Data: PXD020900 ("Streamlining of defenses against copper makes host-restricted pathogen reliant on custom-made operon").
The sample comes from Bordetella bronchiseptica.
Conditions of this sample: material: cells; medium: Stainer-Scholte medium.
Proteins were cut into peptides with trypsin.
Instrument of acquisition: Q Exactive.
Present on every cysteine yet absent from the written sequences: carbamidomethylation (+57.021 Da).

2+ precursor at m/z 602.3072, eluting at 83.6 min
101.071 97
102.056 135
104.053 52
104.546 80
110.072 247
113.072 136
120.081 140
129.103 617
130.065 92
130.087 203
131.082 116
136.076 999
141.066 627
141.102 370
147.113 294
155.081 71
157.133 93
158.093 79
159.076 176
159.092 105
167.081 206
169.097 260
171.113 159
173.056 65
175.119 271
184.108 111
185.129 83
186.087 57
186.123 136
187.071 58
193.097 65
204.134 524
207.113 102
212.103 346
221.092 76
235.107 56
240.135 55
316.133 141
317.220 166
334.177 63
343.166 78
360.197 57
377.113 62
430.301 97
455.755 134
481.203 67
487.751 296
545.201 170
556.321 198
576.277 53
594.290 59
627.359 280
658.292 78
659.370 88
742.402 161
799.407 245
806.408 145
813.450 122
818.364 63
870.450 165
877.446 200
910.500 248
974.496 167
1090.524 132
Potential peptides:
  GTAPAM[Oxidation]NDLLGK - 0.99
Calculated mass: 1202.5965 Da
Precursor mass error: +2.8 ppm
Intensity explained: 47%
Bonds covered: 9 of 11
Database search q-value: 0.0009
Protein's organism: Bordetella bronchiseptica
Observed mass: 1202.600 Da
Peak identities:
- 141.066: b2-H2O
- 129.103: y1-H2O
- 204.134: y2
- 212.103: b3-H2O
- 487.751: y9++
- 147.113: y1
- 910.500: y9-CH4SO
- 130.087: y1-NH3
- 877.446: y8
- 159.076: b2
- 545.201: int. PAM[Oxidation]ND
- 974.496: y9
- 317.220: y3
- 806.408: y7
- 316.133: int. PAM[Oxidation]
- 186.123: y2-H2O
- 455.755: y9-CH4SO++
- 813.450: y8-CH4SO
- 131.082: a2
- 430.301: y4
- 659.370: y6
- 377.113: int. M[Oxidation]ND
- 240.135: int. APA
- 104.053: imm(M)